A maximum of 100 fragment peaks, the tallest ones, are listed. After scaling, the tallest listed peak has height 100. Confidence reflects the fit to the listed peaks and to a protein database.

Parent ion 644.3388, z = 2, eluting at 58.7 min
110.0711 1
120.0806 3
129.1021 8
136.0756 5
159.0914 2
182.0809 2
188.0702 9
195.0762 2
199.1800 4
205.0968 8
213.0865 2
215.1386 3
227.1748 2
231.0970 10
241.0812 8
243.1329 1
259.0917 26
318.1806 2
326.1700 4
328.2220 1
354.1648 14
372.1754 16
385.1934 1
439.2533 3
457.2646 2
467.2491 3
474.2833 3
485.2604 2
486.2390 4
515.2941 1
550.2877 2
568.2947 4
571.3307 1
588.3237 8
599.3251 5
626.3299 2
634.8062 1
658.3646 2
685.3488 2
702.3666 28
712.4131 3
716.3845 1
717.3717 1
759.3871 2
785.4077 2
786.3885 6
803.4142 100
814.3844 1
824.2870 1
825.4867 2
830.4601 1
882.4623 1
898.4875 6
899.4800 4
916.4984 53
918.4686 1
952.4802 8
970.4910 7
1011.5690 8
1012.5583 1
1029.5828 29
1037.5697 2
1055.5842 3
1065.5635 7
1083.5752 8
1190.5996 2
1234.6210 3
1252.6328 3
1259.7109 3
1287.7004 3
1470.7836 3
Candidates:
  EELLTNNRIW, very high, 99%
Mods: none; Monoisotopic mass: 1286.6619 Da; Precursor error: +0.9 ppm; Share of listed intensity explained: 82%; Bonds covered: 8 of 9; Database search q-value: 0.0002; From protein: NADH dehydrogenase [ubiquinone] iron-sulfur protein 2, mitochondrial (NDUFS2, O75306); Position in protein: 259-268; Order taken from the database: none
Identified fragments: 159.0914 is immonium W; 199.1800 is internal LL-CO; 205.0968 is y1; 215.1386 is internal LT; 227.1748 is internal LL; 231.0970 is a2; 241.0812 is b2-H2O; 243.1329 is internal EL; 259.0917 is b2; 318.1806 is y2; 328.2220 is internal LLT; 354.1648 is b3-H2O; 372.1754 is b3; 385.1934 is internal NNR; 457.2646 is a4; 467.2491 is b4-H2O; 474.2833 is y3; 485.2604 is b4; 486.2390 is internal TNNR; 515.2941 is y8(2+); 568.2947 is b5-H2O; 588.3237 is y4; 702.3666 is y5; 785.4077 is y6-H2O; 786.3885 is y6-NH3; 803.4142 is y6; 814.3844 is b7; 898.4875 is y7-H2O; 899.4800 is y7-NH3; 916.4984 is y7; 952.4802 is b8-H2O; 970.4910 is b8; 1011.5690 is y8-H2O; 1012.5583 is y8-NH3; 1029.5828 is y8; 1055.5842 is a9; 1065.5635 is b9-H2O; 1083.5752 is b9

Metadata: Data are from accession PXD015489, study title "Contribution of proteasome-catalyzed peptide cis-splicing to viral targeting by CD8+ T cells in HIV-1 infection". The sample material stems from Homo sapiens. Sample details: strain: C8166; material: T cell line cells; treatment: uninfected; extract: HLA class I-bound peptides (W6/32 immunoprecipitation). The workflow contained no protease digestion step. Acquisition instrument: Orbitrap Fusion Lumos.